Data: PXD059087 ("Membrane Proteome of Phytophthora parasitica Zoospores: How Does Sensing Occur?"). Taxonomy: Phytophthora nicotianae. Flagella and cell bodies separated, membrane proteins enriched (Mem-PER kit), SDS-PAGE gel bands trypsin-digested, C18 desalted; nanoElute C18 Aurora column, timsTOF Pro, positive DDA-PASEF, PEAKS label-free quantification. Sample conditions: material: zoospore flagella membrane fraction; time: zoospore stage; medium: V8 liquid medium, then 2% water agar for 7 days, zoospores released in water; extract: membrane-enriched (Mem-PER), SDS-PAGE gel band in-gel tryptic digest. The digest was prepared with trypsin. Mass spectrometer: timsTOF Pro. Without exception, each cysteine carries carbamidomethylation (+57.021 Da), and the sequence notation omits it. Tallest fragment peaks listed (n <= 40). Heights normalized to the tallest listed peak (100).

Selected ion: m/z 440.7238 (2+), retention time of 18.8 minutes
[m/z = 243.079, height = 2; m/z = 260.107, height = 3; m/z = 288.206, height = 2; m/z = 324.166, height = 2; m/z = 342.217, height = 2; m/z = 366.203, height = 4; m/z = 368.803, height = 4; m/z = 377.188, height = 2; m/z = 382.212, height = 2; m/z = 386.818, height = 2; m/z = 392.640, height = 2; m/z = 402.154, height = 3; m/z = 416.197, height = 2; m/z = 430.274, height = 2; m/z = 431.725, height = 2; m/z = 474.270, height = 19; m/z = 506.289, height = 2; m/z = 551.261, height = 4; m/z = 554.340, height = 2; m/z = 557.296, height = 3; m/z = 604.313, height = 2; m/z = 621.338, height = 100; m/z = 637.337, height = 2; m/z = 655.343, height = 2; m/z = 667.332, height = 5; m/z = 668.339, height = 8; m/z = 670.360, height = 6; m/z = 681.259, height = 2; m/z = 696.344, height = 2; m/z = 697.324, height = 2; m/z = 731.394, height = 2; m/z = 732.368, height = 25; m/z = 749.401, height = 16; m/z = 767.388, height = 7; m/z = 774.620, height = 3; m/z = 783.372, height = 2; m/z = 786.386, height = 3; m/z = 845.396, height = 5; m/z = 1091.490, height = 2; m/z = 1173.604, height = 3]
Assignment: MQFGEIR (prob. 0.99)
Modifications: none | Molecular formula: C38H61N11O11S | Theoretical neutral mass: 879.4273 Da | Error: +6.6 ppm | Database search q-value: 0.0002 | Residues the ladder does not order: G4-E5, I6-R7
Fragment ions: 621.338: y5, 732.368: y6-NH3, 474.270: y4, 749.401: y6, 366.203: y6-H2O^2, 260.107: b2, 288.206: y2, 731.394: y6-H2O, 604.313: y5-NH3, 431.725: parent-H2O^2, 243.079: b2-NH3